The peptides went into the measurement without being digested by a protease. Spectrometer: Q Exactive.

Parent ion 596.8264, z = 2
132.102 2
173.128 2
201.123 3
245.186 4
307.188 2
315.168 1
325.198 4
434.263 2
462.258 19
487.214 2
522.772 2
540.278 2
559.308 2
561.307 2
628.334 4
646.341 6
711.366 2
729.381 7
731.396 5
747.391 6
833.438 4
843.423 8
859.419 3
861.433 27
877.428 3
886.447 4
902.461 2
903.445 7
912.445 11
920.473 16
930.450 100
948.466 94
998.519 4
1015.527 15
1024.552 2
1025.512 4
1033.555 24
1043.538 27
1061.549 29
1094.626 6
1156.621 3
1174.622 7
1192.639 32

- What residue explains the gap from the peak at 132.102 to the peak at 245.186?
  Observed 113.084, residue mass 113.084, matched to leucine or isoleucine (L/I).

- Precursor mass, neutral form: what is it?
  With 1.00728 as the proton mass, (m/z − 1.00728) × 2 = 1191.638 Da.

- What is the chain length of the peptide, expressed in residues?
  11 residues long.

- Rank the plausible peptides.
  APRHPSTNSLL (prob. 0.99)

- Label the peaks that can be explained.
  132.102 (y1) | 173.128 (int. SL-CO) | 201.123 (int. SL) | 245.186 (y2) | 307.188 (b3-H2O) | 315.168 (int. NSL) | 325.198 (b3) | 434.263 (a4) | 462.258 (b4) | 487.214 (int. PSTNS) | 559.308 (b5) | 561.307 (y10++) | 628.334 (b6-H2O) | 646.341 (b6) | 729.381 (b7-H2O) | 731.396 (y7) | 747.391 (b7) | 833.438 (a8) | 843.423 (b8-H2O) | 861.433 (b8) | 920.473 (a9) | 930.450 (b9-H2O) | 948.466 (b9) | 1024.552 (y9) | 1033.555 (a10) | 1043.538 (b10-H2O) | 1061.549 (b10) | 1192.639 (parent)

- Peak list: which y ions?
  y1, y2, y7, y9 and y10.

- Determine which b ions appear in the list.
  b3, b4, b5, b6, b7, b8, b9 and b10.

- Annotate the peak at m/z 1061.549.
  The peak at m/z 1061.549 is the ion b10, which here means the first 10 residues (APRHPSTNSL), charge 1+.